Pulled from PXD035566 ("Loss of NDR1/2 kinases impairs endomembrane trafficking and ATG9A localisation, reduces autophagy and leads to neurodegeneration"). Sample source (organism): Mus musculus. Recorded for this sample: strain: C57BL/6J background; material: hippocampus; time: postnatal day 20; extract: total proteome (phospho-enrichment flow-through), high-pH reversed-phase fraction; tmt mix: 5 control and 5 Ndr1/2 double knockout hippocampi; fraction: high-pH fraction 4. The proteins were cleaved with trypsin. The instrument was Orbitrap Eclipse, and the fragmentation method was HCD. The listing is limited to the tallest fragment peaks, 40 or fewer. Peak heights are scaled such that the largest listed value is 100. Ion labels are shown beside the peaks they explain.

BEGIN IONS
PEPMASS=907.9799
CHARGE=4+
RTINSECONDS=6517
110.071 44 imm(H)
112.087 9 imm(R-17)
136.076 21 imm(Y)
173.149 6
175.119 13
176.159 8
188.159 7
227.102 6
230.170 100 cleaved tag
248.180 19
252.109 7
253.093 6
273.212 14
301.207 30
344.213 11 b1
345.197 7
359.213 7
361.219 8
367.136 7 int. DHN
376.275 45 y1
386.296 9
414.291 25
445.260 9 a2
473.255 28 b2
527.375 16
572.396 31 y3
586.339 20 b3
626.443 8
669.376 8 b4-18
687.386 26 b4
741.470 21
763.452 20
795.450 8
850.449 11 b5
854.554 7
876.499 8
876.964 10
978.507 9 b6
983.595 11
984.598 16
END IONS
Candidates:
* [+229.1629]-NELTYQM[+15.9949]EQDHNLQSVLQERELLPVK[+229.1629], 90%
Modified residues: a TMT 6/10/11-plex tag on the N-terminus, oxidation on M7 and a TMT 6/10/11-plex tag on K26 | Chemical formula: C152[13C]8H260N40[15N]2O51S | Calculated monoisotopic mass: 3627.8972 Da | Share of listed intensity explained: 56% | Bonds covered: 8 of 25 | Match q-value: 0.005 | Precursor neutral mass: 3627.890 Da | Stretches of unproven order: M7-L23, P24-V25